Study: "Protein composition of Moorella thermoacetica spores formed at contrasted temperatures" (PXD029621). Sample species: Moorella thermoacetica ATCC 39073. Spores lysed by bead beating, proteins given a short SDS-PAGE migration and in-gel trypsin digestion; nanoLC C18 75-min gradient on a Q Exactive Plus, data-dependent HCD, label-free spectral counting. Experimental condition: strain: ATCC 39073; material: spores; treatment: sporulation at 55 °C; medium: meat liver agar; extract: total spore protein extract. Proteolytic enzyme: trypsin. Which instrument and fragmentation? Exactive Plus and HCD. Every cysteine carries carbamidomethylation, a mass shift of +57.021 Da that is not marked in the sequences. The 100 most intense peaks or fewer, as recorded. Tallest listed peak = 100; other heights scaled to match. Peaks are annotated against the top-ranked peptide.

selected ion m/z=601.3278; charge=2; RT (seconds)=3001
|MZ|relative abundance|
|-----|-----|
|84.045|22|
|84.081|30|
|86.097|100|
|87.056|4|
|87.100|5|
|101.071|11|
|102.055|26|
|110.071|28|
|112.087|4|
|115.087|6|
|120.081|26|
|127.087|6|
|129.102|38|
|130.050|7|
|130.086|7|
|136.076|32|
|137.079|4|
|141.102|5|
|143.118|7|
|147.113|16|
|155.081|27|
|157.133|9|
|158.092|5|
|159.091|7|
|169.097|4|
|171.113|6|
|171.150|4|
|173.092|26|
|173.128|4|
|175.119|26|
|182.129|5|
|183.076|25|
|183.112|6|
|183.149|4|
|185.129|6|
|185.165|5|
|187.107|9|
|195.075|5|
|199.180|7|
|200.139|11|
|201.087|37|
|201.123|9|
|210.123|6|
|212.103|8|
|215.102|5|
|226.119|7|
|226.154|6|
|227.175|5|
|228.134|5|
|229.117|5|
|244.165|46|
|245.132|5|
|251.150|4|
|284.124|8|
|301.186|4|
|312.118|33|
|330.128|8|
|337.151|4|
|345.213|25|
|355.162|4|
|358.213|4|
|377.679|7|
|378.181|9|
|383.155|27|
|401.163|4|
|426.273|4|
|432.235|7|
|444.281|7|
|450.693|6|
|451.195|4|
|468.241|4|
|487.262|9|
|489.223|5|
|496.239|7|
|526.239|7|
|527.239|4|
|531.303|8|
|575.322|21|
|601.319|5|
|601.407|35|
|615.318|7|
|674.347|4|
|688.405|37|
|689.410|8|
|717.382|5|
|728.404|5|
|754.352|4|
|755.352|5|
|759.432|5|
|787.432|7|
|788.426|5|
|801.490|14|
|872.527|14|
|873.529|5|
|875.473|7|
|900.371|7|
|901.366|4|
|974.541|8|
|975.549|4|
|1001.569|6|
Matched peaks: 84.045 (imm E-H2O); 84.081 (imm K-NH3); 86.097 (imm L/I); 87.100 (imm L/I 13C); 102.055 (a1+); 129.102 (y1-H2O+); 130.086 (y1-NH3+); 147.113 (y1+); 157.133 (int(AI-CO)); 173.092 (a2+); 173.128 (int(VT-CO)); 183.076 (b2-H2O+); 183.112 (int(VT-H2O)); 185.129 (int(AI)); 199.180 (int(IL-CO)); 201.087 (b2+); 201.123 (int(VT)); 226.154 (y2-H2O+); 227.175 (int(IL)); 244.165 (y2+); 245.132 (int(LM)); 312.118 (b3-H2O+); 330.128 (b3+); 345.213 (y3+); 358.213 (int(ILM)); 383.155 (b4-H2O+); 401.163 (b4+); 426.273 (y4-H2O+); 444.281 (y4+); 496.239 (b5-H2O+); 575.322 (y5+); 688.405 (y6+); 689.410 (y6+ 13C); 801.490 (y7+); 872.527 (y8+); 873.529 (y8+ 13C); 1001.569 (y9+)
Best hit: EAEAILMVTPK
Match confidence: 99%
Mass error: -1.1 ppm
Matched intensity: 57%
Stretches of unproven order: E1-A2